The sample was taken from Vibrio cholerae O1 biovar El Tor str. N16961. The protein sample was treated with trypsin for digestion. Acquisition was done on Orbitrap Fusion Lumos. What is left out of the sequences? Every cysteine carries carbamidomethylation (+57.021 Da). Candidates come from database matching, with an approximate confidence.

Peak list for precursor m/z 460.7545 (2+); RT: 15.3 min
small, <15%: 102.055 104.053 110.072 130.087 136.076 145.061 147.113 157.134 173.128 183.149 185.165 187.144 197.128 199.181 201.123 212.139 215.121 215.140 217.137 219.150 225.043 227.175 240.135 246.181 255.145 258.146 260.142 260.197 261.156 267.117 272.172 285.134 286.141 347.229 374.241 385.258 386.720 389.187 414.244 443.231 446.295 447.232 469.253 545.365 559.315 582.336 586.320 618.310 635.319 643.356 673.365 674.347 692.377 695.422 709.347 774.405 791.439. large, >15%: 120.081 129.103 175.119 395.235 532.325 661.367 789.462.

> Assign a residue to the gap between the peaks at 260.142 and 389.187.
gap=129.045; residue=glutamate (E); residue mass=129.043

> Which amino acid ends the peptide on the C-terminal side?
Arginine, i.e. R.

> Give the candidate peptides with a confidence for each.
{"MKEFIPR": "near certain, 99%"}

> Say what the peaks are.
imm E (102.055), imm M (104.053), imm F (120.081), y1 (175.119), internal KE-H2O (240.135), y2-NH3 (255.145), internal KE (258.146), b2 (260.142), y2 (272.172), y3 (385.258), y6-NH3(2+) (386.720), b3 (389.187), y6(2+) (395.235), y4 (532.325), y5-H2O (643.356), y5 (661.367), y6 (789.462)

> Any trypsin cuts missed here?
1 skipped, after K2.